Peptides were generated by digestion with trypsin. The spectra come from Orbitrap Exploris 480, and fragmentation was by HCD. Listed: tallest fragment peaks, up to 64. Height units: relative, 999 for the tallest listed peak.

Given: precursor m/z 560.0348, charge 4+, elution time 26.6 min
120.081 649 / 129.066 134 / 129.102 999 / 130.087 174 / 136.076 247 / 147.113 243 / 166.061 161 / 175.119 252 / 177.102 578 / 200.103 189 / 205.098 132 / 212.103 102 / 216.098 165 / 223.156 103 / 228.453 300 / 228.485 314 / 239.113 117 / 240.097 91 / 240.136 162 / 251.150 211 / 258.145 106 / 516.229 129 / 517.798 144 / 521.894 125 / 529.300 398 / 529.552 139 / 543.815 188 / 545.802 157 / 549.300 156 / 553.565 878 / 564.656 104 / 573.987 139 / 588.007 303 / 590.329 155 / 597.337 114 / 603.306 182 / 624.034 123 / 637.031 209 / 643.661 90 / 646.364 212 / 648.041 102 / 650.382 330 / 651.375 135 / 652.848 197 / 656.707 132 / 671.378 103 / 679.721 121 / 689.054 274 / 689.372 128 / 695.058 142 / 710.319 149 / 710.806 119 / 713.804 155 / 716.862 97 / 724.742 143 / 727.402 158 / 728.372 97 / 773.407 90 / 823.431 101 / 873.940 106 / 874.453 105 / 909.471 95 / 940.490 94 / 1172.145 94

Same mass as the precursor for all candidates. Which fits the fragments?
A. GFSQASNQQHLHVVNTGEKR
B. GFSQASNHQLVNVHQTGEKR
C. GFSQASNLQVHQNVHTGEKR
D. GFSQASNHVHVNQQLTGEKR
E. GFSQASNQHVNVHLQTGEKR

GFSQASNLQVHQNVHTGEKR (C). Number of matched b and y ions: 6 for A, 7 for B, 10 for C, 6 for D and 7 for E.

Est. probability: 99%
Peak identities: 120.08 imm. F, 175.12 y1, 177.10 a2, 205.10 b2, 590.33 y5, 603.31 y10^2, 652.85 y11^2, 716.86 y12^2, 773.41 y13^2, 873.94 y15^2, 909.47 y16^2, 940.49 y8